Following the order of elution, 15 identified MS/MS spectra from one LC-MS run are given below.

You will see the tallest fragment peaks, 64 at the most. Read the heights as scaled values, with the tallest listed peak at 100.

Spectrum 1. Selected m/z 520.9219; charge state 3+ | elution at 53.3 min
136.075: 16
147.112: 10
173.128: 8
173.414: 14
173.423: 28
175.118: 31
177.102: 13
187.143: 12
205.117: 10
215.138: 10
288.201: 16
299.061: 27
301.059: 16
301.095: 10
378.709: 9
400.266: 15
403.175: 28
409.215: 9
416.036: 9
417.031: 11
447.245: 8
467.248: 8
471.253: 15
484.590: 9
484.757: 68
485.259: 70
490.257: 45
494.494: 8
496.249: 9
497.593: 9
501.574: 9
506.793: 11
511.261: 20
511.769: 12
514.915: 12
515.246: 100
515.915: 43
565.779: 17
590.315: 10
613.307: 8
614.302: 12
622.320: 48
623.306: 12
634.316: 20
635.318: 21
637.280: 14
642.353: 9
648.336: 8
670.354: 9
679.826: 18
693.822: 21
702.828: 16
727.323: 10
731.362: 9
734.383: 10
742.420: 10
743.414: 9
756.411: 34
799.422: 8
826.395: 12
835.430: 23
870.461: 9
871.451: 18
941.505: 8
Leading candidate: C[+58.0055]RIC[+58.0055]GRPHAYLR
Match confidence: fairly confident
Also possible: n/a
Protein: Small ribosomal subunit protein uS14 (rpsZ, A0A3E2V8R2)
Protein's organism: Enterocloster citroniae
Ions assigned:
mz,ion
136.075,imm(Y)
175.118,y1
288.201,y2
301.095,b2-NH3
378.709,y6^2
403.175,b6^2
467.248,y11^3
514.915,precursor-H2O^3
515.246,precursor-NH3^3
565.779,y9^2
622.320,y10^2
637.280,b10^2
693.822,b11^2
756.411,y6

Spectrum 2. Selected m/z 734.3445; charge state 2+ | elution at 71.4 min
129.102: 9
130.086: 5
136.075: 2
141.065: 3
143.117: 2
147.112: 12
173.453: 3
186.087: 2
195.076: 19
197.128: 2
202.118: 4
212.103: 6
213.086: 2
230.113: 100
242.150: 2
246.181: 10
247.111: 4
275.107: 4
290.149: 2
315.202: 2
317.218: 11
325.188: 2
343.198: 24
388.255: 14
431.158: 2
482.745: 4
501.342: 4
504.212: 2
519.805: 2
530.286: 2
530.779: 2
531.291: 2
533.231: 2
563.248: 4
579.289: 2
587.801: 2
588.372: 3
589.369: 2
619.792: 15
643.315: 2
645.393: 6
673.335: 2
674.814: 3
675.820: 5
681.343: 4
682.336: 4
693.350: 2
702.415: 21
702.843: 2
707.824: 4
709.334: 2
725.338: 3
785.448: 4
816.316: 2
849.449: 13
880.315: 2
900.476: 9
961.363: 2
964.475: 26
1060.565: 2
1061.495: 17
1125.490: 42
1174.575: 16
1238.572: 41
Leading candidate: TQLC[+58.0055]DM[+15.9949]GGSIAAVK
Match confidence: fairly confident
Also possible: n/a
Protein: Glyoxylate carboligase (ABID13_002831, A0AA41K554)
Protein's organism: Enterocloster citroniae
Ions assigned:
mz,ion
129.102,y1-H2O
130.086,y1-NH3
147.112,y1
202.118,a2
212.103,b2-H2O
213.086,b2-NH3
230.113,b2
242.150,internal QL
246.181,y2
247.111,internal LC[+58.0055]-CO
275.107,internal LC[+58.0055]
315.202,a3
317.218,y3
325.188,b3-H2O
343.198,b3
388.255,y4
482.745,y10^2
501.342,y5
504.212,b4
563.248,y11^2
588.372,y6
619.792,y12^2
645.393,y7
674.814,y13-H2O^2
702.415,y8
725.338,precursor-H2O^2
785.448,y9-CH4SO
816.316,b8-CH4SO
849.449,y9
880.315,b8
900.476,y10-CH4SO
964.475,y10
1061.495,y11-CH4SO
1125.490,y11
1174.575,y12-CH4SO
1238.572,y12

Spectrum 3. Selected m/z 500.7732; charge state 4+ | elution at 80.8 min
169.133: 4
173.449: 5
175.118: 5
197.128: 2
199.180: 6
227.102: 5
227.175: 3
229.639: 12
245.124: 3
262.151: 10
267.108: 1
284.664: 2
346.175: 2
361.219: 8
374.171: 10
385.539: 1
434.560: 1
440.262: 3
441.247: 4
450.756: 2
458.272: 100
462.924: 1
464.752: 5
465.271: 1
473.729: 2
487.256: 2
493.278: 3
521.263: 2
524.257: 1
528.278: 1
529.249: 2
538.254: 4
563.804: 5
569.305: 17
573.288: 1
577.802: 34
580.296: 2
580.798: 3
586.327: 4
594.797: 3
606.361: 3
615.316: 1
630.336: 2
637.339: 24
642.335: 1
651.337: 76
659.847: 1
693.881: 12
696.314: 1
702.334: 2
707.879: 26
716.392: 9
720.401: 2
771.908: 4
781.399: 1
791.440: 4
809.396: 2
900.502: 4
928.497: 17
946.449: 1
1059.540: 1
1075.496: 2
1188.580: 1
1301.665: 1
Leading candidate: LIEHINAHPEFIQPVSR
Match confidence: confident
Also possible: n/a
Formula: C91H142N26O25
Bonds covered: 13 of 16
Protein: Methionine--tRNA ligase (metG, C0CV54)
Protein's organism: [Clostridium] asparagiforme
Ions assigned:
mz,ion
169.133,internal PV-CO
175.118,y1
197.128,internal PV
199.180,a2
227.102,internal PE
227.175,b2
229.639,y4^2
245.124,y2-NH3
262.151,y2
267.108,internal EH
284.664,y5-H2O^2
361.219,y3
374.171,internal PEF
385.539,b10^3
434.560,b11^3
440.262,y4-H2O
441.247,y4-NH3
458.272,y4
464.752,b8^2
487.256,internal PEFI
493.278,b4
528.278,y9-NH3^2
569.305,y5-NH3
577.802,b10^2
586.327,y5
606.361,b5
615.316,internal PEFIQ
642.335,b11-H2O^2
651.337,b11^2
707.879,b12^2
720.401,b6
771.908,b13^2
791.440,b7
900.502,a8
928.497,b8
1301.665,b11

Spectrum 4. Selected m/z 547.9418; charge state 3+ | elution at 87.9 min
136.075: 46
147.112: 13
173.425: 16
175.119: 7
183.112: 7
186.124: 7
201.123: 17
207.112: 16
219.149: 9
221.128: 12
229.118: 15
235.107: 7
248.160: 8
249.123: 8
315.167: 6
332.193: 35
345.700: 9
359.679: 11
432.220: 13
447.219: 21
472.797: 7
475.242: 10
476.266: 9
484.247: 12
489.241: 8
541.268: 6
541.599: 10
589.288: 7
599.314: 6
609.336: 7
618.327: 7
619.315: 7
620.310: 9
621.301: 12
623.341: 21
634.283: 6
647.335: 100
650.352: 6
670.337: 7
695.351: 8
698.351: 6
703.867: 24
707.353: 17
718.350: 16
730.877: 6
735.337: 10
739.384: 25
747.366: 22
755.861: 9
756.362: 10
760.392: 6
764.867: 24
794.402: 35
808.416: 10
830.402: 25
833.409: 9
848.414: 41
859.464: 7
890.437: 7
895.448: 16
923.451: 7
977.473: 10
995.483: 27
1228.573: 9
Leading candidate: LDGKGFETFVTDGQK
Match confidence: confident
Also possible: n/a
Formula: C73H112N18O25
Bonds covered: 10 of 14
Ions assigned:
mz,ion
147.112,y1
186.124,internal GK
201.123,a2
221.128,internal TF-CO
229.118,b2
249.123,internal TF
315.167,y3-NH3
332.193,y3
447.219,y4
489.241,b9-H2O^2
618.327,b6
647.335,y6
698.351,y13-H2O^2
707.353,y13^2
747.366,b7
755.861,y14-H2O^2
756.362,y14-H2O^2 iso1
764.867,y14^2
794.402,y7
830.402,b8-H2O
848.414,b8
895.448,y8
977.473,b9-H2O
995.483,b9
1228.573,y11

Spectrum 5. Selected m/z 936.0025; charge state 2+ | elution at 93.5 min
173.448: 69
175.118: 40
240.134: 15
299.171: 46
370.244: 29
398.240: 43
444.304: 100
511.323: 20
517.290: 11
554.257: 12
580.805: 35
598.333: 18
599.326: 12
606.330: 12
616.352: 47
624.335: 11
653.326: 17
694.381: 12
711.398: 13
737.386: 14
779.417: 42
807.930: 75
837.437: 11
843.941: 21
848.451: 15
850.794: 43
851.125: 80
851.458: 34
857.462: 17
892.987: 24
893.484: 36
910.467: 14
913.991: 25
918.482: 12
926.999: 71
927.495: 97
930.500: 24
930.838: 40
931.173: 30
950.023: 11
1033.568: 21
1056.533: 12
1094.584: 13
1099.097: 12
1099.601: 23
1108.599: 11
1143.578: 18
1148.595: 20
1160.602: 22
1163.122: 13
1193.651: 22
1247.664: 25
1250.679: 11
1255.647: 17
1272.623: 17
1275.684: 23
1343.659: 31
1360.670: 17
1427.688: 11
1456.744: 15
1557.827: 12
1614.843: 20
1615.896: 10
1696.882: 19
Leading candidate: LANVIAESQTVEGDLRR
Match confidence: confident
Also possible: n/a
Formula: C78H135N25O28
Bonds covered: 8 of 16
Protein: Small ribosomal subunit protein uS13 (rpsM, A0A3E2V8Y6)
Protein's organism: Enterocloster citroniae
Ions assigned:
mz,ion
175.118,y1
299.171,b3
370.244,a4
398.240,b4
444.304,y3
511.323,b5
580.805,y10^2
599.326,y5-NH3
616.352,y5
694.381,b7-NH3
711.398,b7
737.386,y13^2
843.941,y15^2
926.999,precursor-H2O^2
927.495,precursor-NH3^2
1056.533,y9-NH3
1108.599,b11-H2O
1143.578,y10-NH3
1160.602,y10
1255.647,b12
1272.623,y11-NH3
1343.659,y12-NH3
1360.670,y12
1427.688,b14
1456.744,y13-NH3
1696.882,b16
Apparently also in the isolation window: EKPQQAEVIAVGPGGVVDGKEITMQVK, charge 3, m/z 936.50; its peaks: y5 606.330, y7 848.451, b8 910.467, y9 1033.568, b10 1094.584, y10 1148.595, b11 1193.651, y11 1247.664, b12 1250.679, y15 1557.827, y16 1614.843

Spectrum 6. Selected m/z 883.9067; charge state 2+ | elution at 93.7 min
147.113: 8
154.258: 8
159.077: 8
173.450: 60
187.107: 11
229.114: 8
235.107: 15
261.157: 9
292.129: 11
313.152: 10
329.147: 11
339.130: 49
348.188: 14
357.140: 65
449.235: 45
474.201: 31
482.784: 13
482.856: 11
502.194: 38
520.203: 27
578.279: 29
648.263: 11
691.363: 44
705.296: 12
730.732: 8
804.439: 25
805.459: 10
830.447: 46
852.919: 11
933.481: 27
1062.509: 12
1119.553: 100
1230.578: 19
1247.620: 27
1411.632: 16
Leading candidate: [Gln->pyro-Glu]-QSGTYQGEEILETSNK
Match confidence: confident
Also possible: n/a
Formula: C74H115N19O31
Bonds covered: 11 of 15
Protein: D-galactose/methyl-galactoside binding periplasmic protein MglB (ABID13_000051, A0A3E2VFC3)
Protein's organism: Enterocloster citroniae
Ions assigned:
mz,ion
147.113,y1
159.077,internal GT
261.157,y2
292.129,internal YQ
329.147,a4
339.130,b4-H2O
348.188,y3
357.140,b4
449.235,y4
502.194,b5-H2O
520.203,b5
578.279,y5
648.263,b6
691.363,y6
804.439,y7
933.481,y8
1119.553,y10
1230.578,y11-NH3
1247.620,y11

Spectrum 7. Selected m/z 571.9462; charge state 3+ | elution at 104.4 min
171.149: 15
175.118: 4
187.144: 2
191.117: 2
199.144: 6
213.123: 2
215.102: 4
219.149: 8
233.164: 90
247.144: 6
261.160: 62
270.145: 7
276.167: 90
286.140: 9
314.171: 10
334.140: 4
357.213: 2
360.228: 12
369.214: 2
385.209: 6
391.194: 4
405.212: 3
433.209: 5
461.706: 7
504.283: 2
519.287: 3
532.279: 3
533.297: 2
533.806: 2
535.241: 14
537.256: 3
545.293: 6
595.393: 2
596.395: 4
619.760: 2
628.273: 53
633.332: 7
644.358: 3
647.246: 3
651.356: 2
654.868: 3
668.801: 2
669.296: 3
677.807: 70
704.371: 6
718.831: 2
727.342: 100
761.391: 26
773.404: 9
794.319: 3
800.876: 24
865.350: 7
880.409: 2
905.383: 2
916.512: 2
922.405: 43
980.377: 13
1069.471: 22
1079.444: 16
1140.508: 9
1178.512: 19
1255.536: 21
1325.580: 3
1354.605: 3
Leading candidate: LFVVDAFC[+58.0055]GANKDTR
Match confidence: fairly confident
Also possible: n/a
Ions assigned:
mz,ion
171.149,internal VV-CO
175.118,y1
199.144,internal VV
215.102,internal VD
219.149,internal FV-CO
233.164,a2
247.144,internal FV
261.160,b2
276.167,y2
286.140,internal VDA
314.171,internal VVD
334.140,internal DAF
360.228,b3
385.209,internal VVDA
391.194,y3
433.209,internal VDAF
461.706,y8^2
519.287,y4
535.241,y9^2
619.760,y11-NH3^2
628.273,y11^2
633.332,y5
668.801,y12-H2O^2
669.296,y12-NH3^2
677.807,y12^2
704.371,y6
718.831,y13-NH3^2
727.342,y13^2
761.391,y7
800.876,y14^2
905.383,y8-NH3
922.405,y8
1069.471,y9
1140.508,y10
1178.512,b11-NH3
1255.536,y11
1354.605,y12

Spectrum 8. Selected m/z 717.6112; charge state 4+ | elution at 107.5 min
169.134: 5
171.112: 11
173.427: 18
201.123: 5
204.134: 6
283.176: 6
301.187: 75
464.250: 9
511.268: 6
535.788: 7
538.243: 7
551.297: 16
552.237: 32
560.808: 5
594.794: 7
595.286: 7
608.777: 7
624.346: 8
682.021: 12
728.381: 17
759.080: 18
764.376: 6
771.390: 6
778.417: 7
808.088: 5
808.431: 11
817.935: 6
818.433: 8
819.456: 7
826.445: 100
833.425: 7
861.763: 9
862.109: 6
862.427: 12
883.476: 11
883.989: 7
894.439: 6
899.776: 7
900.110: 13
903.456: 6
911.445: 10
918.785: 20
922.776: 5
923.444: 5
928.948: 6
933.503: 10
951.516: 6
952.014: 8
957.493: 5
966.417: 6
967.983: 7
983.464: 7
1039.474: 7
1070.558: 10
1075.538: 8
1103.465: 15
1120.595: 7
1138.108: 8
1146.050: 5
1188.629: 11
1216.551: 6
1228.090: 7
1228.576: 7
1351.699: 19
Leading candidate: LGNC[+58.0055]M[+15.9949]PLYHIPVGTQVHNIELYPGK
Match confidence: fairly confident
Also possible: n/a
Ions assigned:
mz,ion
171.112,b2
204.134,y2
283.176,y3-H2O
301.187,y3
464.250,y4
511.268,internal PLYH
535.788,y9^2
551.297,y15^3
552.237,b9^2
608.777,b10^2
624.346,internal PLYHI
728.381,y13^2
759.080,y20^3
764.376,b20^3
808.088,y21^3
817.935,y15-NH3^2
818.433,y15-NH3^2 iso1
819.456,y7
826.445,y15^2
861.763,y22^3
899.776,y23^3
900.110,y23^3 iso1
918.785,y24^3
933.503,y8
951.516,y17^2
952.014,y17^2 iso1
966.417,b8
1070.558,y9
1103.465,b9
1138.108,y20^2
1146.050,b20^2
1216.551,b10

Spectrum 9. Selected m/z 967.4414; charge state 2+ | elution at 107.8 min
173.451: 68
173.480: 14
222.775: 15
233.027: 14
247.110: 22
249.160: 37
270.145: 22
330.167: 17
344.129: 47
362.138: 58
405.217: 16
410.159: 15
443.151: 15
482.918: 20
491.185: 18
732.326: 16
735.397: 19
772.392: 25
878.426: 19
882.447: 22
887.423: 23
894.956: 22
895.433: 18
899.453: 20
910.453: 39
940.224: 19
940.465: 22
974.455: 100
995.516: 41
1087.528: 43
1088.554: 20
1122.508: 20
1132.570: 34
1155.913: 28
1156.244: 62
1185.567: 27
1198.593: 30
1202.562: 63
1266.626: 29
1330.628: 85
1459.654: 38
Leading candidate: LSC[+58.0055]LEGADISDTYM[+15.9949]TLK
Match confidence: fairly confident
Also possible: n/a
Protein: Twitching motility protein PilT (ABID13_001349, A0A3E2VHD8)
Protein's organism: Enterocloster citroniae
Ions assigned:
mz,ion
344.129,b3-H2O
362.138,b3
491.185,internal SC[+58.0055]LE
732.326,b7
772.392,y6
887.423,y7
910.453,y8-CH4SO
974.455,y8
1087.528,y9
1202.562,y10
1266.626,y12-CH4SO
1330.628,y12
1459.654,y13

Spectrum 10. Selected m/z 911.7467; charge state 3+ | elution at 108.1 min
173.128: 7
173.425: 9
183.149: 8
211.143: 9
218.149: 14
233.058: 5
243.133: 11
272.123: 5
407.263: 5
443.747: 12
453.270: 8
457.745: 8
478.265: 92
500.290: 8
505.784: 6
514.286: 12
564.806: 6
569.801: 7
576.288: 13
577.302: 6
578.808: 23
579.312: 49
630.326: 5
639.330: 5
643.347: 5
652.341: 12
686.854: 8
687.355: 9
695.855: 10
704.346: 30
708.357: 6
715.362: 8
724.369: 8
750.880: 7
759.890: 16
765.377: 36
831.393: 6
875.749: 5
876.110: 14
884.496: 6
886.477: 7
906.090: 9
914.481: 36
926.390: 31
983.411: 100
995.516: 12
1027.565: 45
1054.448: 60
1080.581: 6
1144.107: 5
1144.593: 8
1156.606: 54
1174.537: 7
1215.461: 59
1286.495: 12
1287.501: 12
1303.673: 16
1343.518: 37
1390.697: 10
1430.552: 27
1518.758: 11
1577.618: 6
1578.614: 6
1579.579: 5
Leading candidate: GSQFRQPLLEFSGAC[+58.0055]AGC[+58.0055]GETPYAK
Match confidence: fairly confident
Also possible: n/a
Protein: Pyruvate synthase (nifJ, C0D1Y1)
Protein's organism: [Clostridium] asparagiforme
Ions assigned:
mz,ion
183.149,internal PL-CO
211.143,internal PL
218.149,y2
233.058,internal AC[+58.0055]
243.133,internal LE
453.270,internal PLLE
457.745,b8^2
478.265,y4
514.286,b9^2
569.801,b10-H2O^2
576.288,b5
578.808,b10^2
579.312,y5
652.341,b11^2
686.854,b12-H2O^2
687.355,b12-H2O^2 iso1
695.855,b12^2
704.346,b6
708.357,y6
715.362,b13-H2O^2
724.369,b13^2
750.880,b14-H2O^2
759.890,b14^2
765.377,y7
831.393,b15-H2O^2
914.481,b8
926.390,y8
983.411,y9
1027.565,b9
1054.448,y10
1156.606,b10
1215.461,y11
1286.495,y12
1287.501,y12 iso1
1303.673,b11
1343.518,y13
1390.697,b12
1430.552,y14
1518.758,b14
1577.618,y15
1578.614,y15 iso1

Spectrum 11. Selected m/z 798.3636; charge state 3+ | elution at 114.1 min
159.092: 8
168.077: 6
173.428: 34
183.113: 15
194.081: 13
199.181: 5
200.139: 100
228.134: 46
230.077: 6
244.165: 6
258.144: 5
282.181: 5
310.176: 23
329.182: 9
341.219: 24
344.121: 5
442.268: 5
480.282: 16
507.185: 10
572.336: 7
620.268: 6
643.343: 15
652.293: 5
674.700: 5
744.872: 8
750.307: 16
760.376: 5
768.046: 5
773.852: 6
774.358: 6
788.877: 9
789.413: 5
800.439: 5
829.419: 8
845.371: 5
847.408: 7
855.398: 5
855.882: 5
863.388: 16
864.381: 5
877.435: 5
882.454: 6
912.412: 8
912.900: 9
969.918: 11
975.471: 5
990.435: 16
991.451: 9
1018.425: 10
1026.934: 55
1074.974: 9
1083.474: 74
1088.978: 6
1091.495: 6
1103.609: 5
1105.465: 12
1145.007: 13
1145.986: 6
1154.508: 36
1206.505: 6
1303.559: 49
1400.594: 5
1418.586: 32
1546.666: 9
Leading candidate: NLINDNYKDPTDC[+58.0055]WYGIYK
Match confidence: fairly confident
Also possible: n/a
Protein: ABC transporter substrate-binding protein (WMQ36_18365, A0ABV1D978)
Protein's organism: Enterocloster hominis
Ions assigned:
mz,ion
159.092,imm(W)
200.139,a2
228.134,b2
230.077,internal ND
310.176,y2
341.219,b3
344.121,internal NDN
480.282,y4
507.185,internal NDNY
643.343,y5
652.293,y10^2
773.852,y12^2
774.358,y12^2 iso1
829.419,y6
847.408,b7
912.412,y14^2
969.918,y15^2
975.471,b8
990.435,y7
1018.425,y16-NH3^2
1026.934,y16^2
1074.974,y17-NH3^2
1083.474,y17^2
1105.465,y8
1206.505,y9
1303.559,y10
1400.594,y11-H2O
1418.586,y11
1546.666,y12

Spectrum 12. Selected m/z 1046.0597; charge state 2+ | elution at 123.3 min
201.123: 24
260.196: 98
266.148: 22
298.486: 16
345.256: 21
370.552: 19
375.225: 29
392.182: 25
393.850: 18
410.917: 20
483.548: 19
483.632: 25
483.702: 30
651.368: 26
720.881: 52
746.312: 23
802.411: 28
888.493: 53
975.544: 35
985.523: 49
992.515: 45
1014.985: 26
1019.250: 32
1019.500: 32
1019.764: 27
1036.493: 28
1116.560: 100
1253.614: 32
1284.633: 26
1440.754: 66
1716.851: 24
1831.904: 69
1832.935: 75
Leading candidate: TVDALSRLEMPAGVYIDIK
Match confidence: fairly confident
Also possible: n/a
Formula: C93H155N23O29S
Bonds covered: 8 of 18
Protein: Small ribosomal subunit protein uS10 (rpsJ, A0A3E2V8E0)
Protein's organism: Enterocloster citroniae
Ions assigned:
mz,ion
201.123,b2
260.196,y2
375.225,y3
392.182,internal YID
651.368,y5
720.881,b14^2
802.411,b15^2
888.493,y16^2
975.544,y9
985.523,b9
1116.560,b10
1440.754,b14
1831.904,b17

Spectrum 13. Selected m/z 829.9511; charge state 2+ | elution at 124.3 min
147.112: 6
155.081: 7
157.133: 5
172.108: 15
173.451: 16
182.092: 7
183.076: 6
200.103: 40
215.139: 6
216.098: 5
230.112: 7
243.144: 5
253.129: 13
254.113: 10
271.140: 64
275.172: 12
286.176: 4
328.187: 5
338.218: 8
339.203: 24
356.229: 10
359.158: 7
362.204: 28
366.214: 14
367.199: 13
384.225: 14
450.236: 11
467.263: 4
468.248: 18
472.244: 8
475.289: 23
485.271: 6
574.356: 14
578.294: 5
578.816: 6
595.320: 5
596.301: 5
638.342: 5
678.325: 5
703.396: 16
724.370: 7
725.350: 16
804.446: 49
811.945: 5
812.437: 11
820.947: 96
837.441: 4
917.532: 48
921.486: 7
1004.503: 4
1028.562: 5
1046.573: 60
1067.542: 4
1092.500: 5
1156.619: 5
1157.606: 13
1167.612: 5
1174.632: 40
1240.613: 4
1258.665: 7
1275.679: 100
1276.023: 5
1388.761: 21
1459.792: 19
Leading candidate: QAAITQEITEVISGAK
Match confidence: confident
Also possible: n/a
Formula: C71H123N19O26
Bonds covered: 13 of 15
Ions assigned:
mz,ion
147.112,y1
172.108,a2
182.092,b2-H2O
183.076,b2-NH3
200.103,b2
215.139,internal IT
216.098,internal SGA
230.112,internal TQ
243.144,a3
253.129,b3-H2O
254.113,b3-NH3
271.140,b3
275.172,y3
286.176,internal AIT
356.229,a4
359.158,internal TQE
362.204,y4
366.214,b4-H2O
367.199,b4-NH3
384.225,b4
467.263,b5-H2O
468.248,b5-NH3
472.244,internal ITQE
475.289,y5
485.271,b5
574.356,y6
578.816,y11-H2O^2
595.320,b6-H2O
596.301,b6-NH3
638.342,y12^2
703.396,y7
725.350,b7-NH3
804.446,y8
820.947,precursor-H2O^2
837.441,b8-H2O
917.532,y9
1028.562,y10-H2O
1046.573,y10
1067.542,b10-H2O
1156.619,y11-H2O
1157.606,y11-NH3
1174.632,y11
1275.679,y12
1388.761,y13
1459.792,y14

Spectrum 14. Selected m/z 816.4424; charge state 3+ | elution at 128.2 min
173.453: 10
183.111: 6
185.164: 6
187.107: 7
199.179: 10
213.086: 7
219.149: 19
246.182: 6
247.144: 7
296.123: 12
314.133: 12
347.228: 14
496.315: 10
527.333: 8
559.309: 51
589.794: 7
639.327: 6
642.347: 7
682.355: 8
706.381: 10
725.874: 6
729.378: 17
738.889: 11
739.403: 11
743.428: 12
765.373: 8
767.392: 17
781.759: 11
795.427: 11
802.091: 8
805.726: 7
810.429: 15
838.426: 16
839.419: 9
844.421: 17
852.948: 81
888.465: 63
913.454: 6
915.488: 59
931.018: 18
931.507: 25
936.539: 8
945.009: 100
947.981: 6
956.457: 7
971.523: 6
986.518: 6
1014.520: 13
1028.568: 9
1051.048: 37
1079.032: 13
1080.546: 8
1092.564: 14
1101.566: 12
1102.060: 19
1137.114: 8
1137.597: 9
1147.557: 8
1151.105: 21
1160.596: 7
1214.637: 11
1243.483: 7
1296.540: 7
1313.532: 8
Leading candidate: VRLYRPFC[+58.0055]AQALIDAIPDTVK
Match confidence: fairly confident
Also possible: n/a
Protein: Pyruvate:ferredoxin oxidoreductase (nifJ, A0A3E2VL12)
Protein's organism: Enterocloster citroniae
Ions assigned:
mz,ion
213.086,internal PD
246.182,y2
296.123,internal PDT-H2O
314.133,internal PDT
347.228,y3
559.309,y5
682.355,b11^2
738.889,b12^2
743.428,y7
795.427,b13^2
810.429,precursor-H2O^3
852.948,b14^2
888.465,b15^2
945.009,b16^2
1051.048,b18^2
1092.564,b19-H2O^2
1101.566,b19^2
1102.060,b19^2 iso1
1147.557,b9-NH3
1151.105,b20^2

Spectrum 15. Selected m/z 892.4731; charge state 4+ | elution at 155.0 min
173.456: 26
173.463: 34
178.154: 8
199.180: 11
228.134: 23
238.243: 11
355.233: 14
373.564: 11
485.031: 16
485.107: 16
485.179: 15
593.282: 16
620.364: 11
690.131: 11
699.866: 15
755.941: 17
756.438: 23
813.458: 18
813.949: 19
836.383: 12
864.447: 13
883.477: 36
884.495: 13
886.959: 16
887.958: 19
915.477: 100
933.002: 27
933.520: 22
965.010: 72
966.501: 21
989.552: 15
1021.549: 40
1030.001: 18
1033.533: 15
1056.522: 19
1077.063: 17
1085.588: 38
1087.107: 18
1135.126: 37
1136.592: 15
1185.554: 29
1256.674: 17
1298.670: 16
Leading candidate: LLQEESELNEIVQLVGM[Oxidation]DALSAPDRLKLEAAR
Match confidence: fairly confident
Also possible: n/a
Formula: C153H260N42O53S
Bonds covered: 12 of 31
Ions assigned:
mz,ion
199.180,a2
228.134,internal LN
355.233,b3
620.364,y11^2
755.941,y14^2
756.438,y14^2 iso1
813.458,y15^2
883.477,y17-CH4SO^2
886.959,y16^2
887.958,precursor-H2O^4
915.477,y17^2
965.010,y18^2
989.552,y19-CH4SO^2
1021.549,y19^2
1056.522,b9
1077.063,y20-NH3^2
1085.588,y20^2
1135.126,y21^2
1185.554,b10
1298.670,b11

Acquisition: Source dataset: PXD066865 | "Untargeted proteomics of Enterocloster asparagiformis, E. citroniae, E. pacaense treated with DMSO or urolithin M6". Sample conditions: material: cell lysate; treatment: vehicle (DMSO); time: 4 h. Protease: trypsin. The instrument in this experiment was Orbitrap Fusion.